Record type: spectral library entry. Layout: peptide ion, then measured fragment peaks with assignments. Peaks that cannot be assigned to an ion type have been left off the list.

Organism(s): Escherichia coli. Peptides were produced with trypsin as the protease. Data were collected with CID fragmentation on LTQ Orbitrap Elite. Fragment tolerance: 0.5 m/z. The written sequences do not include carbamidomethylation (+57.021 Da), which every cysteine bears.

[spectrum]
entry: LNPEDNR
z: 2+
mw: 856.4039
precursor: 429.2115
MZ         Int.       ion
================================
175.14     3.94       y1
200.15     7.12       a2
211.15     20.53      b2-NH3
227.96     100.00     b2
289.07     23.86      y2
569.13     12.93      b5
570.05     1.28       b5 M+1
630.15     82.32      y5
631.26     18.35      y5 M+1
Match confidence: good, 95%

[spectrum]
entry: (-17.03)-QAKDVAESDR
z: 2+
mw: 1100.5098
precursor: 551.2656
MZ         Int.       ion
================================
174.98     79.25      y1
311.18     9.91       b3
377.13     57.42      y3
378.13     15.20      y3 M+1
408.22     24.56      b4-H2O
426.12     49.85      b4
506.25     78.76      y4
525.19     42.92      b5
542.31     17.11      precursor-H2O++
577.19     100.00     y5
578.23     43.19      y5 M+1
596.39     9.14       b6
676.35     43.16      y6
791.33     44.92      y7
973.42     28.66      y9-NH3
Match confidence: firm, 99%

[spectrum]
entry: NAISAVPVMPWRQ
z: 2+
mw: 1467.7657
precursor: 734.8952
MZ         Int.       ion
================================
299.10     15.10      b3
439.31     7.64       b5-H2O
457.12     11.02      b5
489.23     7.32       y3
538.23     6.35       b6-H2O
539.17     15.81      b6-NH3
556.18     42.82      b6
557.32     7.34       b6 M+1
586.29     24.30      y4
717.44     14.97      y5
883.46     7.45       b9
913.44     100.00     y7
914.40     41.16      y7 M+1
980.53     12.15      b10
1012.59    7.55       y8
Match confidence: firm, 99%